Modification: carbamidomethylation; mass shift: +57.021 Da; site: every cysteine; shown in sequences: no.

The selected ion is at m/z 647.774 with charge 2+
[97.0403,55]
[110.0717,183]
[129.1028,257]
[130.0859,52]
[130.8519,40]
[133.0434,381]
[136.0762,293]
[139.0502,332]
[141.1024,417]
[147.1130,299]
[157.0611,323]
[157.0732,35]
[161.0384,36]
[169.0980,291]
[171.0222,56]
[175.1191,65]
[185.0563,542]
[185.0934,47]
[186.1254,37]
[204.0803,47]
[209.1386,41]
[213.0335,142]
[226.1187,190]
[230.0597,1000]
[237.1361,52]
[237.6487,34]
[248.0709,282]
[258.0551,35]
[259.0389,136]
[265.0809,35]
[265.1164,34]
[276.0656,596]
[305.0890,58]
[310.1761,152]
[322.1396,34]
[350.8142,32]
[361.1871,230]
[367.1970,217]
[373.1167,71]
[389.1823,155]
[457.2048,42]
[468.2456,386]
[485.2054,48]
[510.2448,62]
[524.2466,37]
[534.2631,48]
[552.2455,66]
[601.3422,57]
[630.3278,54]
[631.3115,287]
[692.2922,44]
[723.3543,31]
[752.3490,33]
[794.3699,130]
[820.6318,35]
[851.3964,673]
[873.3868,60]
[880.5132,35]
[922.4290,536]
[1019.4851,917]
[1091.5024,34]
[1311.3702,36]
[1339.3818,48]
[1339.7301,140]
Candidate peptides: {"CDPAGYYTGYK": "99%"}
Modifications: only the fixed ones; Chemical formula: C58H79N13O19S; Matched intensity: 62%; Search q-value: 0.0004; Source protein: Proteasome alpha-type subunits domain-containing protein (SMACR_05500, A0A8S9A1W0)
Ions assigned:
y1-H2O: 129.10
y1-NH3: 130.09
a1: 133.04
imm. Y: 136.08
int(PA-CO): 141.10
y1: 147.11
int(PA): 169.10
int(PAG): 226.12
a2: 248.07
b2-H2O: 258.06
int(YT): 265.12
b2: 276.07
y2: 310.18
int(YTG): 322.14
y3: 367.20
b3: 373.12
y6-NH3^2: 389.18
y4: 468.25
int(GYYT): 485.21
y9^2: 510.24
int(PAGYY): 552.25
y5: 631.31
y6: 794.37
y7: 851.40
y8: 922.43
y9: 1019.49

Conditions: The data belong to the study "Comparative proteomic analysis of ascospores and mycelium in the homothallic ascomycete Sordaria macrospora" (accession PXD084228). Material from Sordaria macrospora was analysed. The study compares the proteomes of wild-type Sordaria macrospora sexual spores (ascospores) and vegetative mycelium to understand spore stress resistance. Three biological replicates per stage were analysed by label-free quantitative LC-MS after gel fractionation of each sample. Sample details: genotype: wild type; medium: SWG medium. Digestion protease: trypsin. For these measurements the instrument was Q Exactive HF and fragmentation was done by HCD.